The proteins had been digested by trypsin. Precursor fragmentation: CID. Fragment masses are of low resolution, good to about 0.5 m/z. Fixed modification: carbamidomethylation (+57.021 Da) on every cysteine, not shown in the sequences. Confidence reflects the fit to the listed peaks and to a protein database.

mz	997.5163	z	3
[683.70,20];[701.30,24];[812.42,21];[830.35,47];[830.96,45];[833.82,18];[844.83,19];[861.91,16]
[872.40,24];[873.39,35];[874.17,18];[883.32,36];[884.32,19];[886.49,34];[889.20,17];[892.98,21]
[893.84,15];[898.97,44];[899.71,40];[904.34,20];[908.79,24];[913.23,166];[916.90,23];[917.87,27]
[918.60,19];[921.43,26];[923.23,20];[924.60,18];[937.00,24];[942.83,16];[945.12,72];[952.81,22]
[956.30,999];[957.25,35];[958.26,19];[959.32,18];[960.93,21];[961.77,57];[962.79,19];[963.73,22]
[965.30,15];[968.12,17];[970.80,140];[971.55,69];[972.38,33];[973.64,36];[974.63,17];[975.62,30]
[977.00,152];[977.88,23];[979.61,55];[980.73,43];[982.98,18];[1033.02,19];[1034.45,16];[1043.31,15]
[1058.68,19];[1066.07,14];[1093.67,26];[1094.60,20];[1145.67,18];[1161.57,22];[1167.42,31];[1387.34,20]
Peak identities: 812.42 = b16^2+
Candidates, best first:
- RQVSTEPSSTSSSSSDPILDLNISLAVAK via the M+1 peak | 0.25
- RQ(deam)VSTEPSSTSSSSSDPILDLNISLAVAK | 0.05
- other | 0.70
Measured neutral mass: 2989.527 Da (M+1 peak)